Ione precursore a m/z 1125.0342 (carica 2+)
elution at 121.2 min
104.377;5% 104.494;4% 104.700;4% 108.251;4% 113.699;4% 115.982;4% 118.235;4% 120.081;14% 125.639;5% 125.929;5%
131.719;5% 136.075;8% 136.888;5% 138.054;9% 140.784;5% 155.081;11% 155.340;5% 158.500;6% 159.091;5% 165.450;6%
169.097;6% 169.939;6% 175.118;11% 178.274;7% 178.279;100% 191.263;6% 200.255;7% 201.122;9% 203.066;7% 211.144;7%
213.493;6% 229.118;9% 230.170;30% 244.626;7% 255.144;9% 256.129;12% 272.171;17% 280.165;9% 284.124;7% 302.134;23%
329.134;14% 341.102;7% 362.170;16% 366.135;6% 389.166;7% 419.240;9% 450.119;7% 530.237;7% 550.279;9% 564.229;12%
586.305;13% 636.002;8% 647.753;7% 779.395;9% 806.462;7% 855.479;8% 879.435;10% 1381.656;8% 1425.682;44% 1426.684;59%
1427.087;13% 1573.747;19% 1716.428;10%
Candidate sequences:
#1 SDVFDIFPGTYQTVEMFPR (99%)
Chemical formula: C104H149N23O31S
Monoisotopic mass: 2248.0511 Da
Matched intensity: 37%
Bonds covered: 9 of 18
Order not fixed by the main ion series: S1-D2, F4-D5, I6-F7, P8-Q12, T13-E15
Peak labels: y1 = 175.118, y2 = 272.171, y3 = 419.240, y4 = 550.279, y7 = 879.435, y12 = 1425.682, b2 = 203.066, b3 = 302.134, b5 = 564.229, y2-NH3 = 255.144, b3-H2O = 284.124, PGT internal = 256.129, DVF internal = 362.170, F immonium = 120.081, Y immonium = 136.075, y12 13C = 1426.684

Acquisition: Species in the dataset: Canis lupus familiaris and Angiostrongylus vasorum. The sample: material: plasma (citrate); health: healthy; tmt channels: Angiostrongylus vasorum ESP-treated and PBS control, 5 dogs each; extract: post-polymer N-terminal peptides (TAILS). Proteolysis: trypsin. Precursors were fragmented using HCD; instrument: Orbitrap Fusion Lumos.